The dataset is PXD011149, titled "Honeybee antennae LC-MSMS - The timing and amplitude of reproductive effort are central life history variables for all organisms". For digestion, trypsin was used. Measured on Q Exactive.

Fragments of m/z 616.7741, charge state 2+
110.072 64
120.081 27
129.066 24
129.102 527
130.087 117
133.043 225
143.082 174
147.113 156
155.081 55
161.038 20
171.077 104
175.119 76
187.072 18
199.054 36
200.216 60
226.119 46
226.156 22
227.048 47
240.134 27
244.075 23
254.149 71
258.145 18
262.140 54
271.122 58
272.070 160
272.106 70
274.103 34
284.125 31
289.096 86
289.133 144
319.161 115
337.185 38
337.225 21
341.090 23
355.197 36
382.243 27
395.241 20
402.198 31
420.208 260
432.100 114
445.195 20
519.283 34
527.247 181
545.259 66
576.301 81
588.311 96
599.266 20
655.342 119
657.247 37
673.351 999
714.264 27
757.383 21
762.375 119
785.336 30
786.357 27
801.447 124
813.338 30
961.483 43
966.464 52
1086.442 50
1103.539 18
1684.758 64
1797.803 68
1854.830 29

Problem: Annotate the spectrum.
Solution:
673.351 y7
129.102 y1-H2O
420.208 y4
133.043 a1
527.247 PGVTGD internal
272.070 b2
147.113 y1
289.133 C(+57.02)K internal
801.447 y8
655.342 y7-H2O
130.087 y1-NH3
319.161 y3
432.100 b3
576.301 y6
254.149 PGV internal
155.081 PG internal
262.140 y2
1086.442 b10
961.483 y9
657.247 b5
355.197 PGVT internal
274.103 TGD internal
519.283 y5
402.198 y4-H2O
813.338 b7
382.243 KPGV internal
240.134 GVT-H2O internal
714.264 b6
244.075 a2
226.156 KP internal
258.145 GVT internal

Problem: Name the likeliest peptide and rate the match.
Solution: C(+57.02)Q(-17.03)C(+57.02)KPGVTGDK
ID confidence: good

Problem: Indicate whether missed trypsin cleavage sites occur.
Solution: Missed sites: 0.